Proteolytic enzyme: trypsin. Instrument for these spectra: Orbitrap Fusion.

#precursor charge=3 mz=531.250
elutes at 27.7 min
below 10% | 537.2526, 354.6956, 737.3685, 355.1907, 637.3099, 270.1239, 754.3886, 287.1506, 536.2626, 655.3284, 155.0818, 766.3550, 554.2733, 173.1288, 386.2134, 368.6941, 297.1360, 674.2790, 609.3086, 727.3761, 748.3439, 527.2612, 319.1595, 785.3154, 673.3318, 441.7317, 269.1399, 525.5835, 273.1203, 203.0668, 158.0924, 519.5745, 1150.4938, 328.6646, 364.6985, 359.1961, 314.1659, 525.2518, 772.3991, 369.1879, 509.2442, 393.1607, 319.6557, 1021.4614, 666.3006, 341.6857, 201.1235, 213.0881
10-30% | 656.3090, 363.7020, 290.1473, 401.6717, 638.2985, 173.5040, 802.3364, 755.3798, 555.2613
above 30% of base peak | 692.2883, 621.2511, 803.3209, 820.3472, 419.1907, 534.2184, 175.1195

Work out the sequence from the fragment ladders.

Precursor neutral mass is 1590.728 Da (m/z 531.250, charge state 3+).

From the C-terminus, the y series, with water plus one proton (19.018) as its origin:
y1 175.1195: +156.1017 = R
y2 290.1473: +115.0278 = D
y3 419.1907: +129.0434 = E
y4 534.2184: +115.0277 = D
y5 621.2511: +87.0327 = S
y6 692.2883: +71.0372 = A
y7 820.3472: +128.0589 = Q
Step from the final y ion to the whole peptide (MH+): 771.39 = residues not identified by this step

In the b series, reading runs from the N-terminus and begins at a proton (1.007):
b ion 673.3318: +672.3245 = residues not identified by this step
b ion 772.3991: +99.0673 = V

What the steps support is {672.3245}VQASDEDR; they leave the rest open.

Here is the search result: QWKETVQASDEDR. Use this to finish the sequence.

Gap 672.3245 -> QWKET (672.323)
Total: 1590.727 Da calculated, 1590.728 Da from the precursor.

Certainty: 99%
Peak labels: 175.1195 = y1, 290.1473 = y2, 419.1907 = y3, 534.2184 = y4, 621.2511 = y5, 692.2883 = y6, 820.3472 = y7, 673.3318 = b5, 772.3991 = b6, 158.0924 = y1-NH3, 273.1203 = y2-NH3, 674.2790 = y6-H2O, 802.3364 = y7-H2O, 803.3209 = y7-NH3, 401.6717 = y7-H2O^2, 297.1360 = b2-H2O, 554.2733 = b4-H2O, 555.2613 = b4-NH3, 655.3284 = b5-H2O, 656.3090 = b5-NH3, 754.3886 = b6-H2O, 755.3798 = b6-NH3, 441.7317 = b7-H2O^2, 287.1506 = a2, 525.2518 = precursor-H2O^3, 173.1288 = internal TV-CO, 201.1235 = internal TV, 203.0668 = internal SD, 359.1961 = internal KET, 525.5835 = precursor-H2O^3+i